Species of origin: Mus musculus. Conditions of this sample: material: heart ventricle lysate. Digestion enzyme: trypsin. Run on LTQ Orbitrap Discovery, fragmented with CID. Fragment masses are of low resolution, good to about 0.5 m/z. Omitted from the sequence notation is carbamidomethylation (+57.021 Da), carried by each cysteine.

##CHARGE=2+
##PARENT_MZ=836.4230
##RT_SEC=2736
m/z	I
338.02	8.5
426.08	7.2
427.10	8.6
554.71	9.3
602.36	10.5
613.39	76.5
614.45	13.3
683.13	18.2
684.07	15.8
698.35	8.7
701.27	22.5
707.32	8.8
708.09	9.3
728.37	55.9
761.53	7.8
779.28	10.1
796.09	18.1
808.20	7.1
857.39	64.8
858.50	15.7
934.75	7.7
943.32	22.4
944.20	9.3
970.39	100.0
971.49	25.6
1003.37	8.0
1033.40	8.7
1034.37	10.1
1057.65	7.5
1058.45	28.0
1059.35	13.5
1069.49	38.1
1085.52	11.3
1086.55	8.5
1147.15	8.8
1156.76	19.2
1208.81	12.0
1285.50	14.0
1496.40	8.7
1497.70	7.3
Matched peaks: 602.36 [b5], 613.39 [y5], 614.45 [y5 isotope], 683.13 [b6-H2O], 698.35 [y12-H2O 2+], 701.27 [b6], 707.32 [y12 2+], 728.37 [y6], 857.39 [y7], 858.50 [y7 isotope], 943.32 [b8], 944.20 [b8 isotope], 970.39 [y8], 971.49 [y8 isotope], 1058.45 [b9], 1059.35 [b9 isotope], 1069.49 [y9], 1156.76 [y10], 1285.50 [y11]
Potential peptides:
- WAQESVIEDPELVR with an M+1 precursor - 90%
Mods: none | Species: Mus musculus | Measured neutral mass: 1670.831 Da (M+1 peak)